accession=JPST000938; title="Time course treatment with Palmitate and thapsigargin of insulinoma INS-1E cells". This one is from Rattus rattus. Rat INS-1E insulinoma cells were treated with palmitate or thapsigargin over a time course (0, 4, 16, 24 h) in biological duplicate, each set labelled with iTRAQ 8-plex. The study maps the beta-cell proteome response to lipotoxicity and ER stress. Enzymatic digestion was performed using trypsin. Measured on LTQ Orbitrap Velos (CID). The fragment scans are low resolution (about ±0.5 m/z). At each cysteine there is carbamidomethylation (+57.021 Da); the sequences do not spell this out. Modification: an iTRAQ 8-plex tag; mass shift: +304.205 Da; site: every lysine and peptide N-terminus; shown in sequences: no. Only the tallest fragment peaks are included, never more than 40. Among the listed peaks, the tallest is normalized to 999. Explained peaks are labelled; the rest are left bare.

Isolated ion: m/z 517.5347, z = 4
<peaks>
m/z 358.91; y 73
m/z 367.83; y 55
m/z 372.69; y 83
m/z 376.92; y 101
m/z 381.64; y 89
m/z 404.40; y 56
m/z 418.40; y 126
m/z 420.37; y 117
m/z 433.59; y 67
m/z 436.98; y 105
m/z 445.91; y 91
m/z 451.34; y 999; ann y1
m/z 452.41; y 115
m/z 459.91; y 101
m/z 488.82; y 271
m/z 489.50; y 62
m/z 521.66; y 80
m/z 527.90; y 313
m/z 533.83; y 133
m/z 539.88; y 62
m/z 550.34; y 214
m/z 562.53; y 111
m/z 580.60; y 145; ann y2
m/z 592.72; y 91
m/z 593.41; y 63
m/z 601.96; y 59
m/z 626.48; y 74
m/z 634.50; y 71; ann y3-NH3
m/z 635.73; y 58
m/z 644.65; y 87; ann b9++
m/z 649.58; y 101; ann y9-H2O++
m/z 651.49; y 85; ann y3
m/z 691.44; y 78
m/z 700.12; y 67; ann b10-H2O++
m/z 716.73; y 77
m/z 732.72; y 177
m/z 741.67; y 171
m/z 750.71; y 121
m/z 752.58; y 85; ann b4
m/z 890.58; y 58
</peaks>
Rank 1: FVNSTGYLTEAEK [90%]
PTMs: only the fixed ones
Elemental formula: C79[13C]14H147N21[15N]2O29
Intensity explained: 32%
Bond coverage: 5 of 12
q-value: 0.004
Precursor neutral mass: 2066.110 Da
Order not fixed by the main ion series: F1-S4, T5-T9